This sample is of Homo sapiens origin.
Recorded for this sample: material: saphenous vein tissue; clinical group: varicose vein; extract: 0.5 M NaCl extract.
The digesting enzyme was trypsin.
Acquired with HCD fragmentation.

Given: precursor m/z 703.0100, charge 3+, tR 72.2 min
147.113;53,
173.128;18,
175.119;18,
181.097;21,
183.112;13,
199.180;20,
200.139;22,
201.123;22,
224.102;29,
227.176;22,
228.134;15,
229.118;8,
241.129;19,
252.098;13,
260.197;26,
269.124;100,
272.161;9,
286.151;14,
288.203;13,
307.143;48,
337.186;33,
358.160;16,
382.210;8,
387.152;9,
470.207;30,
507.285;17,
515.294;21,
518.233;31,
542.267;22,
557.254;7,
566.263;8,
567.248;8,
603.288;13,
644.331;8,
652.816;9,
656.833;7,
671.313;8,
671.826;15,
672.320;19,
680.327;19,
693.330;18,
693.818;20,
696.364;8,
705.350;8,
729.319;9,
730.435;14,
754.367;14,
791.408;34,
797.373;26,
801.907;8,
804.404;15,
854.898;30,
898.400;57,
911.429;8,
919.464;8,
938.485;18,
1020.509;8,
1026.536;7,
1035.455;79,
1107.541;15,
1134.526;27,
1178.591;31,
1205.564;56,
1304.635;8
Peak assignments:
- 147.113: y(1)
- 307.143: y(2)
- 470.207: y(3)
- 898.400: y(7)
- 1035.455: y(8)
- 518.233: y(8)++
- 1134.526: y(9)
- 1205.564: y(10)
- 603.288: y(10)++
- 1304.635: y(11)
- 652.816: y(11)++
- 797.373: y(14)++
- 854.898: y(15)++
- 911.429: y(16)++
- 286.151: b(2)
- 566.263: y(4)-NH3
- 269.124: b(2)-NH3
- 382.210: b(3)-NH3
- 173.128: internal-TV-CO
- 183.112: internal-TV-H2O
- 200.139: internal-NL-CO
- 201.123: internal-TV
- 228.134: internal-NL
- 229.118: internal-LD
- 272.161: internal-TVA
Proposed peptide: [Carbamyl]-KNLDSTTVAVHGEEIYC[Carbamidomethyl]K 0.98
PTMs: carbamylation on the N-terminus and carbamidomethylation on C17
Theoretical neutral mass: 2106.0052 Da
Precursor error: +1.4 ppm
Bond coverage: 11 of 17
Taxon: Homo sapiens